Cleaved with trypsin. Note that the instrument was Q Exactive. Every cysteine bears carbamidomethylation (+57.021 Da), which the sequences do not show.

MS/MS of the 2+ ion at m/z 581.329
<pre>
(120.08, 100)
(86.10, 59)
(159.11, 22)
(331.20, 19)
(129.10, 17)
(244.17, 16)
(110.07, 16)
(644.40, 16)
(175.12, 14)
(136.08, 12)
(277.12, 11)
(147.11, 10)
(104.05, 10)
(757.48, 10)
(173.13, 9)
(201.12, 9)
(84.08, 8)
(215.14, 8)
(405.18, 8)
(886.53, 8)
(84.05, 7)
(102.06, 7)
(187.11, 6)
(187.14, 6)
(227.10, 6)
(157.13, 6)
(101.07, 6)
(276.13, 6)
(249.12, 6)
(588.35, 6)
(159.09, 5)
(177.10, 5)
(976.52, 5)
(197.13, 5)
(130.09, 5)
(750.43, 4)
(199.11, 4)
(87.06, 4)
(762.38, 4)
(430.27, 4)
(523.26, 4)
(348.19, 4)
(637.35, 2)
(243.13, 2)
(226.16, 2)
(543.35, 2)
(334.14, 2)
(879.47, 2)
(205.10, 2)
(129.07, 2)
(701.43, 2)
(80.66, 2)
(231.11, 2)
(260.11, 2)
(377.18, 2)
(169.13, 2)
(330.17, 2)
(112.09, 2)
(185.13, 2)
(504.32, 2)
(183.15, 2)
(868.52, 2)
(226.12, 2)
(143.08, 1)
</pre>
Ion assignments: 147.11 is y1, 244.17 is y2, 331.20 is y3, 430.27 is y4, 543.35 is y5, 644.40 is y6, 757.48 is y7, 886.53 is y8, 129.07 is b2, 276.13 is b3, 405.18 is b4, 129.10 is y1-H2O, 130.09 is y1-NH3, 226.16 is y2-H2O, 868.52 is y8-H2O, 101.07 is a2, 377.18 is a4, 159.11 is int VS-CO, 177.10 is int GF-CO, 187.11 is int VS, 187.14 is int IT-CO, 197.13 is int IT-H2O, 205.10 is int GF, 215.14 is int IT, 243.13 is int EI, 249.12 is int FE-CO, 277.12 is int FE, 334.14 is int GFE, 84.05 is imm E-H2O, 84.08 is imm K-NH3, 86.10 is imm L/I, 102.06 is imm E, 120.08 is imm F
Proposed peptide: AGFEITLVSPK [0.99]
Share of listed intensity explained: 72%; Bonds covered: 9 of 10; Precursor neutral mass: 1160.643 Da